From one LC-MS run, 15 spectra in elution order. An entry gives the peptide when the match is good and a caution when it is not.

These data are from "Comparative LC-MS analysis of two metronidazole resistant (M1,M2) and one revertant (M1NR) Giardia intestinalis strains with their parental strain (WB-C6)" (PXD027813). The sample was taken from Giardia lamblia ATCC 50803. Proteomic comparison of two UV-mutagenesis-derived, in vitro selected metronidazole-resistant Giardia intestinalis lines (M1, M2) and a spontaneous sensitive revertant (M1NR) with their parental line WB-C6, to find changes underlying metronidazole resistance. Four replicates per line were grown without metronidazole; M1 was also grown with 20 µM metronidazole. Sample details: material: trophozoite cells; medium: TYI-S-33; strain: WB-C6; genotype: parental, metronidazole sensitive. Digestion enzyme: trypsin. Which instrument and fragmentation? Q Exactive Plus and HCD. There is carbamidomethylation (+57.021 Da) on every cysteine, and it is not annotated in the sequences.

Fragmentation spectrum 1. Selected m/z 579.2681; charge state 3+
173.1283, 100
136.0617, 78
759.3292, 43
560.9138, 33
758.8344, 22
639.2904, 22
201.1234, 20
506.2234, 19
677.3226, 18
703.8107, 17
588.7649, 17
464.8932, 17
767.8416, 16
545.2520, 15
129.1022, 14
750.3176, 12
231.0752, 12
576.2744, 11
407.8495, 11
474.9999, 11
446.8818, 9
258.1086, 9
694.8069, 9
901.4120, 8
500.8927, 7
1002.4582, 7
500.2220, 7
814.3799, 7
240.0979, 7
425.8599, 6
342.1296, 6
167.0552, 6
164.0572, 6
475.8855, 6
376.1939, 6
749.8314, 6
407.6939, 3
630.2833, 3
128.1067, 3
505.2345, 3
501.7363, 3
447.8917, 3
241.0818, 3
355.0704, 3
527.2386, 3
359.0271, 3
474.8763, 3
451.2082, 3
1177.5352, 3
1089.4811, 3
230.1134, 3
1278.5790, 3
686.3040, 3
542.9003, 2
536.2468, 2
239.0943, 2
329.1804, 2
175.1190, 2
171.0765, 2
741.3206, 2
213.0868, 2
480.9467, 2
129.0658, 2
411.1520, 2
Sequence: TVQETSSTSHTAENSR via the M+1 peak
Conf.: very high, 99%
Could also be: nothing close
Intensity explained: 55%
Order not shown by the fragments: T1-V2, N14-S15
Interpreted peaks: 173.1283 [a2] | 175.1190 [y1] | 201.1234 [b2] | 230.1134 [QE-CO internal] | 240.0979 [QE-H2O internal] | 258.1086 [QE internal] | 329.1804 [b3] | 376.1939 [y3] | 407.6939 [y7++] | 451.2082 [y8++] | 501.7363 [y9++] | 505.2345 [y4] | 536.2468 [y10-H2O++] | 545.2520 [y10++] | 576.2744 [y5] | 588.7649 [y11++] | 630.2833 [y12-H2O++] | 639.2904 [y12++] | 677.3226 [y6] | 694.8069 [y13-H2O++] | 703.8107 [y13++] | 758.8344 [y14-H2O++] | 759.3292 [y14-NH3++] | 767.8416 [y14++] | 814.3799 [y7] | 901.4120 [y8] | 1002.4582 [y9] | 1089.4811 [y10]

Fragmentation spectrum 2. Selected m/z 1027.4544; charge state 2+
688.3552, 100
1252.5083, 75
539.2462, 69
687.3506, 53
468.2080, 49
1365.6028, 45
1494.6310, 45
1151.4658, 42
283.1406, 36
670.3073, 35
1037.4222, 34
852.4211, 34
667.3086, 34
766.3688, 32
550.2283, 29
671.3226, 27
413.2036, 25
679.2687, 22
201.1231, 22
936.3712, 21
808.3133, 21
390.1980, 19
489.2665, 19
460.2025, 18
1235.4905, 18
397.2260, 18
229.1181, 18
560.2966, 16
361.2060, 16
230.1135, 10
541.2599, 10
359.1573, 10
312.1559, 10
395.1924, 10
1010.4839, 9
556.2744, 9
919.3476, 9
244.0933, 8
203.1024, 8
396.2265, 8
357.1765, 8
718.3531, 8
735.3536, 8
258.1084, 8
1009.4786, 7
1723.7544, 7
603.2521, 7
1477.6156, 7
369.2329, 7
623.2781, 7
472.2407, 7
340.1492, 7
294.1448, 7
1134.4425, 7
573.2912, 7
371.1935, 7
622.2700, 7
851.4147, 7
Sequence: EVTTQELTNTQEECNEK via the M+1 peak
Conf.: very high, 99%
Could also be: nothing close
Intensity explained: 49%
Order not shown by the fragments: E1-V2, T4-Q5, N15-K17
Interpreted peaks: 201.1231 [a2] | 203.1024 [TT internal] | 229.1181 [b2] | 230.1135 [TQ internal] | 244.0933 [NE internal] | 258.1084 [QE internal] | 312.1559 [b3-H2O] | 359.1573 [TQE internal] | 371.1935 [QEL internal] | 390.1980 [y3] | 413.2036 [b4-H2O] | 460.2025 [TTQE internal] | 472.2407 [TQEL internal] | 541.2599 [b5-H2O] | 550.2283 [y4] | 670.3073 [b6-H2O] | 679.2687 [y5] | 808.3133 [y6] | 919.3476 [y7-NH3] | 936.3712 [y7] | 1037.4222 [y8] | 1134.4425 [y9-NH3] | 1151.4658 [y9] | 1235.4905 [y10-NH3] | 1252.5083 [y10] | 1365.6028 [y11] | 1477.6156 [y12-NH3] | 1494.6310 [y12] | 1723.7544 [y14]

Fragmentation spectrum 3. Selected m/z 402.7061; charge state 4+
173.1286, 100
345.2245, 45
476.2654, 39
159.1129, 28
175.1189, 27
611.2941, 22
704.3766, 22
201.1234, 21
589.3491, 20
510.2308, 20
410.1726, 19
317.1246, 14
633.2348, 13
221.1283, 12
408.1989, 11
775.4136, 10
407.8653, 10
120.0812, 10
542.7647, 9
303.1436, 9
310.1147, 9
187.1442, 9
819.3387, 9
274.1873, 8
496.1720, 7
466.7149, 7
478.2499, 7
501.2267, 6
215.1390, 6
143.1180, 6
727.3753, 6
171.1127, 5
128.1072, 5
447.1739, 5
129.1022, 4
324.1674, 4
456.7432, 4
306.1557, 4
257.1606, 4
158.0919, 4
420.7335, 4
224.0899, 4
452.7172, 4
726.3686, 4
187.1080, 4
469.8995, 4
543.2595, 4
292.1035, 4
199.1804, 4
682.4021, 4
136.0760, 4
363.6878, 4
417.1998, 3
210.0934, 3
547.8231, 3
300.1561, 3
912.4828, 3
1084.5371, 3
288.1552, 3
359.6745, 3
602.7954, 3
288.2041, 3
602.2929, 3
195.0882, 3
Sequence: SLSVHGDHADIMAVR
Conf.: very high, 99%
Could also be: nothing close
Intensity explained: 72%
Termini: one end was not made by the enzyme
Order not shown by the fragments: S1-L2, G6-D7
Interpreted peaks: 143.1180 [AV-CO internal] | 158.0919 [y1-NH3] | 159.1129 [SV-CO internal] | 171.1127 [AV internal] | 173.1286 [a2] | 175.1189 [y1] | 187.1080 [SV internal] | 195.0882 [HG internal] | 201.1234 [b2] | 257.1606 [y2-NH3] | 274.1873 [y2] | 288.1552 [b3] | 300.1561 [ADI internal] | 306.1557 [SVH-H2O internal] | 310.1147 [HGD internal] | 324.1674 [SVH internal] | 345.2245 [y3] | 407.8653 [y11+++] | 408.1989 [y11+++ iso1] | 417.1998 [b8++] | 447.1739 [HGDH internal] | 452.7172 [b9++] | 456.7432 [y8++] | 469.8995 [y13+++] | 476.2654 [y4] | 501.2267 [b10-H2O++] | 510.2308 [b10++] | 542.7647 [y10++] | 589.3491 [y5] | 602.2929 [y11-H2O++] | 602.7954 [y11-H2O++ iso1] | 611.2941 [y11++] | 704.3766 [y6] | 775.4136 [y7]

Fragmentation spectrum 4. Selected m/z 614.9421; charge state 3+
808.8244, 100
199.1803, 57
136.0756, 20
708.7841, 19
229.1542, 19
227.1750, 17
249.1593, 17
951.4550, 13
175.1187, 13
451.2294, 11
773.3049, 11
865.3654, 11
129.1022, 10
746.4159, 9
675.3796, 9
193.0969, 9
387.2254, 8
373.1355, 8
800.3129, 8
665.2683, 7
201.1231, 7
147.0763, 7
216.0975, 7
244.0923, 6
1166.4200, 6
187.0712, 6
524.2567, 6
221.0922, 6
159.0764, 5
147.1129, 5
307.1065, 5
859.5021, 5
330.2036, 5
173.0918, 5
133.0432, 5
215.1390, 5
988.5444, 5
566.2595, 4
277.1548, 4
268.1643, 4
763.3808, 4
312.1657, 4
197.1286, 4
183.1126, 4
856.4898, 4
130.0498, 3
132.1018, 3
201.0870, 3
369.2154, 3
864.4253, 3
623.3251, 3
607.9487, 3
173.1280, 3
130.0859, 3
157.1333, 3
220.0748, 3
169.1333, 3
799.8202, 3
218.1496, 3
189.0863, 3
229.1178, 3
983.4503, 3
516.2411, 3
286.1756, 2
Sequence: LIAESPASENNEDFER, carrying a sodium ion in place of a proton (+21.982 Da) at an undetermined site
Conf.: high, 90%
Could also be: nothing close
Interpreted peaks: 159.0764 [AS internal] | 173.0918 [AE-CO internal] | 175.1187 [y1] | 199.1803 [a2] | 201.0870 [AE internal] | 216.0975 [NE-CO internal] | 227.1750 [b2] | 244.0923 [NE internal] | 451.2294 [y3] | 566.2595 [y4] | 665.2683 [y11++] | 708.7841 [y12++] | 773.3049 [y13++] | 799.8202 [y14-H2O++] | 800.3129 [y14-NH3++] | 808.8244 [y14++] | 865.3654 [y15++]

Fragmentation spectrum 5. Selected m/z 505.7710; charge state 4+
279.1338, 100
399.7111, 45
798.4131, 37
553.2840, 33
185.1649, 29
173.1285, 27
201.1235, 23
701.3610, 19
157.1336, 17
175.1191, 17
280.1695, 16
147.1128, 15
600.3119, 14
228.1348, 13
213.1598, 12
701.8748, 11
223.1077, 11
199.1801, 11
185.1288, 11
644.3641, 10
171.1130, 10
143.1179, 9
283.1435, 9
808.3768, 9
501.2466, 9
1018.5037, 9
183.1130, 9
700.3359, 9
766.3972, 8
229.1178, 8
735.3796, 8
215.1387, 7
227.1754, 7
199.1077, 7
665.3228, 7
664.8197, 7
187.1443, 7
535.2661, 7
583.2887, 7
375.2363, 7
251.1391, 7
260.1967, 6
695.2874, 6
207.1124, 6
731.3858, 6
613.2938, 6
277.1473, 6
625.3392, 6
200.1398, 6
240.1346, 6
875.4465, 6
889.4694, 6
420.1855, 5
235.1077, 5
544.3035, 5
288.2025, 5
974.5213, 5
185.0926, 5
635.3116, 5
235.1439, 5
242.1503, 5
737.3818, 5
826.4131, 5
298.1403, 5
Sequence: QKPSVCNVLNLNVPSHGR via the M+1 peak
Conf.: low, 40%
Could also be: another sequence or form (low, 60%)
Interpreted peaks: 175.1191 [y1] | 240.1346 [b2-NH3] | 277.1473 [y5++] | 553.2840 [y5] | 766.3972 [y7]

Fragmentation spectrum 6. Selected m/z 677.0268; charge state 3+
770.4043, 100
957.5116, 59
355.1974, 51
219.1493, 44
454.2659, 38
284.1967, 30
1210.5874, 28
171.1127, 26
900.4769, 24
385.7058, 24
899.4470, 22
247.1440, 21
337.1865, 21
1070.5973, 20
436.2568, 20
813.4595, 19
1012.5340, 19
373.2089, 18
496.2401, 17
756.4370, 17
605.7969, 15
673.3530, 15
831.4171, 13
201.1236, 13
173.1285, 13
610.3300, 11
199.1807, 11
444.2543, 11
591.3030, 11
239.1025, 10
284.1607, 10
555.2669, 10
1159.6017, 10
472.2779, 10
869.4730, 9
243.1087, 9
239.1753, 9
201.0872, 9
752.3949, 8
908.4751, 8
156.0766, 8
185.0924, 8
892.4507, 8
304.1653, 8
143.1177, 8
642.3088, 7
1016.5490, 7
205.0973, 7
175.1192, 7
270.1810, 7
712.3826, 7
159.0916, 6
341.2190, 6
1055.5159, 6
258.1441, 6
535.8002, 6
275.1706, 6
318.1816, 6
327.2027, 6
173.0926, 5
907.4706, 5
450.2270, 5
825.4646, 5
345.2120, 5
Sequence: AEKPVTDSAIFVPPSVDQK via the M+1 peak
Conf.: high, 90%
Could also be: nothing close
Intensity explained: 39%
Order not shown by the fragments: A1-E2, K3-V5, T6-A9, P14-D17, Q18-K19
Interpreted peaks: 173.0926 [a2] | 201.0872 [b2] | 258.1441 [y2-NH3] | 275.1706 [y2] | 284.1607 [PSV internal] | 337.1865 [EKP-H2O internal] | 355.1974 [EKP internal] | 385.7058 [y7++] | 450.2270 [b9++] | 454.2659 [EKPV internal] | 496.2401 [PPSVD internal] | 673.3530 [y6] | 752.3949 [y14++] | 770.4043 [y7] | 869.4730 [y8] | 899.4470 [b9] | 1012.5340 [b10] | 1016.5490 [y9] | 1159.6017 [b11]

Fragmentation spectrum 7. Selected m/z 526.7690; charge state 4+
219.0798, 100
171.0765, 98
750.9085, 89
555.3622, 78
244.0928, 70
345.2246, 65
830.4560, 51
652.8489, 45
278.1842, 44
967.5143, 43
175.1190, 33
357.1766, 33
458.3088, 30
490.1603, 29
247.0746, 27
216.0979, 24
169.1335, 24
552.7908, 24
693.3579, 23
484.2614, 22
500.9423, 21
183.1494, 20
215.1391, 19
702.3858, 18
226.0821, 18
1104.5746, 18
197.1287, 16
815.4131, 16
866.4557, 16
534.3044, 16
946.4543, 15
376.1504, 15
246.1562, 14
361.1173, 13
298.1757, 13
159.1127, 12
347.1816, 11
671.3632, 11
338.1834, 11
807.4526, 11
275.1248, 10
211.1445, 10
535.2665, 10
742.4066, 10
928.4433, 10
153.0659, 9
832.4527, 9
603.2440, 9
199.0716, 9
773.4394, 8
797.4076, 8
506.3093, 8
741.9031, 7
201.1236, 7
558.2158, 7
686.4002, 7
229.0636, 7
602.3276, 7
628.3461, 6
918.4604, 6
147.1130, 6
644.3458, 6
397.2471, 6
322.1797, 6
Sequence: DMNELPVTVHHGSMPIVAR via the M+1 peak
Conf.: very high, 99%
Could also be: nothing close
Intensity explained: 78%
Order not shown by the fragments: D1-M2
Interpreted peaks: 169.1335 [PV-CO internal] | 175.1190 [y1] | 183.1494 [LP-CO internal] | 197.1287 [PV internal] | 201.1236 [VT internal] | 211.1445 [LP internal] | 216.0979 [NE-CO internal] | 219.0798 [a2] | 226.0821 [NE-H2O internal] | 229.0636 [b2-H2O] | 244.0928 [NE internal] | 246.1562 [y2] | 247.0746 [b2] | 275.1248 [HH internal] | 278.1842 [y5++] | 298.1757 [PVT internal] | 338.1834 [TVH internal] | 345.2246 [y3] | 357.1766 [NEL internal] | 361.1173 [b3] | 397.2471 [PVTV internal] | 458.3088 [y4] | 484.2614 [y9++] | 490.1603 [b4] | 500.9423 [y14+++] | 534.3044 [PVTVH internal] | 552.7908 [y10++] | 555.3622 [y5] | 602.3276 [y11++] | 603.2440 [b5] | 652.8489 [y12++] | 671.3632 [PVTVHH internal] | 686.4002 [y6] | 702.3858 [y13++] | 741.9031 [y14-H2O++] | 742.4066 [y14-H2O++ iso1] | 750.9085 [y14++] | 773.4394 [y7] | 807.4526 [y15++] | 830.4560 [y8] | 967.5143 [y9] | 1104.5746 [y10]

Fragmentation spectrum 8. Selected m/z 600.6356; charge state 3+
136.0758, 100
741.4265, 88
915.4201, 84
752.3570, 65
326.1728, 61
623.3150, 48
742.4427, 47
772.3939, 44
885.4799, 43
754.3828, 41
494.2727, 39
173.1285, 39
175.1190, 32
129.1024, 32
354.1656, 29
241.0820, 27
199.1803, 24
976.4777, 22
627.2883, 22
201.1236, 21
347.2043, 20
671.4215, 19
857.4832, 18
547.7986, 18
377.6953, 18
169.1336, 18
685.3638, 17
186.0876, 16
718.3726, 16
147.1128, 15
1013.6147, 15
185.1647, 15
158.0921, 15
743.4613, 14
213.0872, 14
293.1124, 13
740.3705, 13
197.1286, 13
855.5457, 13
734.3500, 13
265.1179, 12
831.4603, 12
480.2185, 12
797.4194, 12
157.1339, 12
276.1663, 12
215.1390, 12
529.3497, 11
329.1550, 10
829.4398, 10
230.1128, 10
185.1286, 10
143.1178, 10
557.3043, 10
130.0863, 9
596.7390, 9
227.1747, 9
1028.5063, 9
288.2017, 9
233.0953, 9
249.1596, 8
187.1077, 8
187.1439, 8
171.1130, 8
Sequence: LRGETQSLYEEFATR
Conf.: very high, 99%
Could also be: nothing close
Intensity explained: 49%
Termini: one end was not made by the enzyme
Order not shown by the fragments: L1-T5
Interpreted peaks: 136.0758 [immonium Y] | 158.0921 [y1-NH3] | 173.1285 [SL-CO internal] | 175.1190 [y1] | 201.1236 [SL internal] | 230.1128 [TQ internal] | 265.1179 [YE-CO internal] | 276.1663 [y2] | 293.1124 [YE internal] | 347.2043 [y3] | 377.6953 [b7-H2O++] | 494.2727 [y4] | 557.3043 [b5] | 623.3150 [y5] | 685.3638 [b6] | 734.3500 [y6-H2O] | 752.3570 [y6] | 754.3828 [b7-H2O] | 772.3939 [b7] | 857.4832 [a8] | 885.4799 [b8] | 915.4201 [y7] | 1028.5063 [y8]

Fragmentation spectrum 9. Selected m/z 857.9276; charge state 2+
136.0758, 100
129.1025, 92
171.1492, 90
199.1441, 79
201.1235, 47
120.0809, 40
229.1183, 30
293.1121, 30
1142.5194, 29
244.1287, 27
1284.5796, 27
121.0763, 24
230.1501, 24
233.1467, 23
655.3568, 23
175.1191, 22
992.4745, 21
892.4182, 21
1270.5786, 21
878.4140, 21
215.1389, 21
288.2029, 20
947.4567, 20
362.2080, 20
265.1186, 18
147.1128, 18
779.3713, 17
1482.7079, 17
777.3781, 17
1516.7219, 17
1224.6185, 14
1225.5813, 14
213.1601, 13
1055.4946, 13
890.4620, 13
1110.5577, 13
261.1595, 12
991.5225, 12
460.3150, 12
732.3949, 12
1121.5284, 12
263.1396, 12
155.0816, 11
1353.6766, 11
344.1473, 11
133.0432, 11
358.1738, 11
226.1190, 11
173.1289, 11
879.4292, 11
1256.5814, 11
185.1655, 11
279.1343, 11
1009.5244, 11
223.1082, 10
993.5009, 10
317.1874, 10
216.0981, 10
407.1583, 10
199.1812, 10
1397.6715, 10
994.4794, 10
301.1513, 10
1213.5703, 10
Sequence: VVYENTGEDFTKVLT
Conf.: very high, 99%
Could also be: nothing close
Intensity explained: 38%
Termini: one end was not made by the enzyme
Order not shown by the fragments: G7-E8, D9-T11, K12-V13, L14-T15
Interpreted peaks: 120.0809 [immonium F] | 136.0758 [immonium Y] | 171.1492 [a2] | 199.1441 [b2] | 215.1389 [y2-H2O] | 233.1467 [y2] | 362.2080 [b3] | 407.1583 [YEN internal] | 460.3150 [y4] | 892.4182 [b8] | 991.5225 [y9-H2O] | 1009.5244 [y9] | 1110.5577 [y10] | 1224.6185 [y11] | 1353.6766 [y12] | 1482.7079 [b13] | 1516.7219 [y13]

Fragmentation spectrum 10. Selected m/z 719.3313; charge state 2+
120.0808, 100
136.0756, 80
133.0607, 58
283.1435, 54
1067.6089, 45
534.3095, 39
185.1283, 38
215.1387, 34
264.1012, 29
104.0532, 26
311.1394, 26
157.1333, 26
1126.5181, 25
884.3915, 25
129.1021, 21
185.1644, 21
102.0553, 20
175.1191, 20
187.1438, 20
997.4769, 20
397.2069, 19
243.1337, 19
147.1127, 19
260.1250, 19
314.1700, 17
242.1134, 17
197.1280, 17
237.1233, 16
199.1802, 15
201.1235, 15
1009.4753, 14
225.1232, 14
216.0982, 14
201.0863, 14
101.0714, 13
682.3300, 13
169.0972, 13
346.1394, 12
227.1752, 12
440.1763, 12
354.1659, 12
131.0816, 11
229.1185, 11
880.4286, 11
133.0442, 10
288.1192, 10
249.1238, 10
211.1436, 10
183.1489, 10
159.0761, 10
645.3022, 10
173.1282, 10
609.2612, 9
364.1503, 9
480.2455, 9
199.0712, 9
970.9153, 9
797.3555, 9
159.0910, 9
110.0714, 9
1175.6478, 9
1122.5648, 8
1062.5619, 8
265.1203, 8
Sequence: YFELSDLCAYR via the M+1 peak
Conf.: high, 90%
Could also be: nothing close
Intensity explained: 33%
Order not shown by the fragments: Y1-F2, L7-Y10
Interpreted peaks: 102.0553 [immonium E] | 120.0808 [immonium F] | 133.0442 [immonium C(cam)] | 136.0756 [immonium Y] | 175.1191 [y1] | 283.1435 [a2] | 311.1394 [b2] | 440.1763 [b3] | 682.3300 [y5] | 797.3555 [y6] | 884.3915 [y7] | 997.4769 [y8] | 1126.5181 [y9]

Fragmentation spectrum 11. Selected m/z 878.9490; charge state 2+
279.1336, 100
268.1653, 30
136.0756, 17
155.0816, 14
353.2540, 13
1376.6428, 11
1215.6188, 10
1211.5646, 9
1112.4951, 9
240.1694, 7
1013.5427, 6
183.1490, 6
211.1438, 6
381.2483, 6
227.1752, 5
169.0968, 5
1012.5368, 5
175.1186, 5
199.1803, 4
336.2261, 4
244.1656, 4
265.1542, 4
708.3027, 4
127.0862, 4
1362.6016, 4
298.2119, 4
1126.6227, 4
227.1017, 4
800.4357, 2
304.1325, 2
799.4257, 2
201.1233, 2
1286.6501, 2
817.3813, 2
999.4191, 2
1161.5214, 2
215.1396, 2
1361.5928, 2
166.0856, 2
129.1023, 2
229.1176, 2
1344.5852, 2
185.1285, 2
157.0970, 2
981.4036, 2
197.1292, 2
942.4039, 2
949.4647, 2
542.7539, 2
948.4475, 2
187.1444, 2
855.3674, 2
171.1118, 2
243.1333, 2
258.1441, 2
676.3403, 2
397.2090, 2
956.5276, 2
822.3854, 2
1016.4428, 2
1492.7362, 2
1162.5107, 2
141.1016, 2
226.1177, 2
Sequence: GPLLPSQEHEFSGLVF
Conf.: low, 60%
Could also be: another sequence or form (low, 40%)
Interpreted peaks: 127.0862 [a2] | 155.0816 [b2] | 166.0856 [y1] | 240.1694 [a3] | 258.1441 [SGL internal] | 265.1542 [y2] | 268.1653 [b3] | 353.2540 [a4] | 381.2483 [b4] | 1376.6428 [y12] | 1492.7362 [b14]

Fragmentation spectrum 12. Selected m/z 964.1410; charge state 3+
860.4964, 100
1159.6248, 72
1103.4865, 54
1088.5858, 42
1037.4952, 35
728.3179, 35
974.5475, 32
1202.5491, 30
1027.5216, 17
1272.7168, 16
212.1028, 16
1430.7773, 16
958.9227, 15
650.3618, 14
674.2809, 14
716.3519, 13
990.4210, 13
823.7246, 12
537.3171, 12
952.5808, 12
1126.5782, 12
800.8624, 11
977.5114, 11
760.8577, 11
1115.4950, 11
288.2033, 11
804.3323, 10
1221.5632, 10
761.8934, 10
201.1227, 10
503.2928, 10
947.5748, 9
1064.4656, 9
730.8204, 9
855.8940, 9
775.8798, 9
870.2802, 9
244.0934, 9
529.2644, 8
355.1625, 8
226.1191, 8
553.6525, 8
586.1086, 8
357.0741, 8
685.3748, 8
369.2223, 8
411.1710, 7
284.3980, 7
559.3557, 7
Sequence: VSEGRPEQAT(ph)PDLSALANNPLFSQLR
Conf.: low, 60%
Could also be: VS(ph)EGRPEQATPDLSALANNPLFSQLR (very low, 15%); another sequence or form (very low, 25%)
The doubt is over which residue is modified.
Interpreted peaks for the first candidate: 201.1227 [LS internal] | 212.1028 [NP internal] | 288.2033 [y2] | 355.1625 [b4-H2O] | 503.2928 [y4] | 529.2644 [b5] | 650.3618 [y5] | 674.2809 [b12++] | 730.8204 [b13++] | 760.8577 [b15-H3PO4++] | 800.8624 [b15-H2O++] | 860.4964 [y7] | 974.5475 [y8] | 1037.4952 [b10-H3PO4] | 1088.5858 [y9] | 1159.6248 [y10] | 1272.7168 [y11] | 1430.7773 [y13]

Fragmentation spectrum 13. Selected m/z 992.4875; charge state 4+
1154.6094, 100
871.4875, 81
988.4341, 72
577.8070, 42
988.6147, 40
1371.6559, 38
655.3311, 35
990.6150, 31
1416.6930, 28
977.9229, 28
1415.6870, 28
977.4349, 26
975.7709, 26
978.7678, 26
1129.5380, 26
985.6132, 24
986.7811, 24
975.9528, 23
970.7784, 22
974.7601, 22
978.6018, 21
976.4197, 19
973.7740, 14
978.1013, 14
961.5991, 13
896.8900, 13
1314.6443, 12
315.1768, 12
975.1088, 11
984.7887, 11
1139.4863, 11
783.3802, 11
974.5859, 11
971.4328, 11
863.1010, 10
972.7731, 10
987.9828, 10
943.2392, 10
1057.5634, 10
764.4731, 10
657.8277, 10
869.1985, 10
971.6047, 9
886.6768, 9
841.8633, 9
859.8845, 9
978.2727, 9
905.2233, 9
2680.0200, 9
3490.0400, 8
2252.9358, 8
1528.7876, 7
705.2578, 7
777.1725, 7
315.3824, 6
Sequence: ITDPDIQSCVLEIMGTNVATNYITCPADPNDTLAIK via the M+3 peak
Conf.: high, 85%
Could also be: another sequence or form (very low, 15%)
Intensity explained: 39%
Order not shown by the fragments: I1-I6, S8-V10, L11-E12, I13-Y22, A27-D28, P29-K36
Interpreted peaks: 577.8070 [y11++] | 655.3311 [b6] | 657.8277 [y12++] | 783.3802 [b7] | 871.4875 [y8] | 1057.5634 [y10] | 1129.5380 [b10] | 1154.6094 [y11] | 1314.6443 [y12] | 1371.6559 [b12] | 1415.6870 [y13] | 1416.6930 [y13 iso1] | 1528.7876 [y14]

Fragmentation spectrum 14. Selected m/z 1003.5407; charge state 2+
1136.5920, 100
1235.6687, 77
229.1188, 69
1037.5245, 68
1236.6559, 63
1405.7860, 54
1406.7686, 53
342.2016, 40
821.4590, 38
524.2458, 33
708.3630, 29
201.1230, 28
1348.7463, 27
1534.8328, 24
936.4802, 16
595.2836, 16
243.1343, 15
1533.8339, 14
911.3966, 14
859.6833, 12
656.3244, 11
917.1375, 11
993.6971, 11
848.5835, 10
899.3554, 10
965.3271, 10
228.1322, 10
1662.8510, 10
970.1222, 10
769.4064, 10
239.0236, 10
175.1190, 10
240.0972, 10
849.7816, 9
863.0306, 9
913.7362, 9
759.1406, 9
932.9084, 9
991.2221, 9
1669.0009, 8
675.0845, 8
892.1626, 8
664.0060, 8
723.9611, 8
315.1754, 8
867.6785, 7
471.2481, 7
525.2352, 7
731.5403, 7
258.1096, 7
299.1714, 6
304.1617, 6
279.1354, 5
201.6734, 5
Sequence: DLLEQGLVVTDIIAGYER via the M+2 peak
Conf.: very high, 99%
Could also be: nothing close
Intensity explained: 67%
Order not shown by the fragments: D1-L2, G15-Y16
Interpreted peaks: 175.1190 [y1] | 201.1230 [a2] | 229.1188 [b2] | 240.0972 [EQ-H2O internal] | 243.1343 [LE internal] | 258.1096 [EQ internal] | 299.1714 [QGL internal] | 304.1617 [y2] | 342.2016 [b3] | 471.2481 [b4] | 524.2458 [y4] | 595.2836 [y5] | 656.3244 [b6] | 708.3630 [y6] | 769.4064 [b7] | 821.4590 [y7] | 936.4802 [y8] | 1037.5245 [y9] | 1136.5920 [y10] | 1235.6687 [y11] | 1348.7463 [y12] | 1405.7860 [y13] | 1533.8339 [y14] | 1534.8328 [y14 iso1] | 1662.8510 [y15]

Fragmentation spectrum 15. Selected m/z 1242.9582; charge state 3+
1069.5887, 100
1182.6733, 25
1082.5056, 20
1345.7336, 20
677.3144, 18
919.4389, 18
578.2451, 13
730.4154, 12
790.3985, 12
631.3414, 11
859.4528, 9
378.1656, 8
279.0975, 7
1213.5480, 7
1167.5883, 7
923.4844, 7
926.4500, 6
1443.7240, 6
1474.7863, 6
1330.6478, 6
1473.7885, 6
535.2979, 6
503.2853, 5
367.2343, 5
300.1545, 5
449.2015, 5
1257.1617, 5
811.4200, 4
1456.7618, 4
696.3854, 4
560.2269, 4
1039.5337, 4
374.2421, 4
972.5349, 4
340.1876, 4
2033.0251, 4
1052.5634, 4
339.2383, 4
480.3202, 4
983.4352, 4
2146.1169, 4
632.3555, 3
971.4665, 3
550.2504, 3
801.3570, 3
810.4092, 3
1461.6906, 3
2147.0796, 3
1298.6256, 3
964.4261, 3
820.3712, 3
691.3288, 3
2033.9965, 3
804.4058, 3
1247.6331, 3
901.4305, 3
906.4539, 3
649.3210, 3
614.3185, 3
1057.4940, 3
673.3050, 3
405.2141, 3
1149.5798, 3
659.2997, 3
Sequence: DYVAEVLEYMPVGILTDDDLQYLPLEVQENIK via the M+2 peak
Conf.: high, 90%
Could also be: DYVAEVLEYMPVGILTDDDLQ(deam)YLPLEVQENIK via the M+1 peak (very low, 10%)
The 1 Da shift has two readings: isotope or deamidation.
Intensity explained: 76%
Order not shown by the fragments: D1-Y2, P11-L15, T16-L20, N30-K32
Interpreted peaks for the first candidate: 279.0975 [b2] | 300.1545 [VAE internal] | 340.1876 [PLE internal] | 367.2343 [PVGI internal] | 374.2421 [y3] | 378.1656 [b3] | 405.2141 [LQY internal] | 449.2015 [b4] | 480.3202 [PVGIL internal] | 503.2853 [y4] | 535.2979 [y9++] | 550.2504 [a5] | 578.2451 [b5] | 614.3185 [y5-NH3] | 631.3414 [y5] | 649.3210 [a6] | 659.2997 [b6-H2O] | 677.3144 [b6] | 730.4154 [y6] | 790.3985 [b7] | 859.4528 [y7] | 901.4305 [b8-H2O] | 919.4389 [b8] | 972.5349 [y8] | 1052.5634 [y9-NH3] | 1069.5887 [y9] | 1082.5056 [b9] | 1182.6733 [y10] | 1213.5480 [b10] | 1345.7336 [y11] | 1456.7618 [y12-NH3] | 1473.7885 [y12] | 1474.7863 [y12 iso1] | 2033.0251 [y17]